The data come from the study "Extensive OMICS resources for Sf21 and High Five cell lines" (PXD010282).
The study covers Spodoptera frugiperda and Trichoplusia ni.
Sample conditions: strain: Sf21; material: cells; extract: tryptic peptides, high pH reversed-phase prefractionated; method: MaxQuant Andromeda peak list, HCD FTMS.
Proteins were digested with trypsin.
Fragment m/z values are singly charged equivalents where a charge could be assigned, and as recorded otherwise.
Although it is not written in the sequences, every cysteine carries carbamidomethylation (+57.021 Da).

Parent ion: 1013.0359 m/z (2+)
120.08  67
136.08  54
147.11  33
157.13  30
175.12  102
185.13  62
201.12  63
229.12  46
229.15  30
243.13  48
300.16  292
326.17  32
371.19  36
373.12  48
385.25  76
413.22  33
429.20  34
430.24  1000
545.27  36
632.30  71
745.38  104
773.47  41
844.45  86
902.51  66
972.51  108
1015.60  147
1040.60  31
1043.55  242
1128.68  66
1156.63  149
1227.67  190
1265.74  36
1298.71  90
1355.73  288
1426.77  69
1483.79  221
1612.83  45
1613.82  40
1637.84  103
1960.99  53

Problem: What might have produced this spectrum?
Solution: LADLEGAGAALAQVLSDPASR (confidence 99%)

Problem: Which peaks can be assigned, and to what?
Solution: 157.13 -> a2+; 175.12 -> y1+; 185.13 -> b2+; 201.12 -> int. LS; 229.12 -> int. DL; 243.13 -> int. LE; 300.16 -> b3+; 371.19 -> int. LEGA; 413.22 -> y4-NH3+; 429.20 -> int. ADLE; 430.24 -> y4+; 545.27 -> y5+; 632.30 -> y6+; 745.38 -> y7+; 844.45 -> y8+; 972.51 -> y9+; 1043.55 -> y10+; 1156.63 -> y11+; 1227.67 -> y12+; 1298.71 -> y13+; 1355.73 -> y14+; 1426.77 -> y15+; 1483.79 -> y16+; 1612.83 -> y17+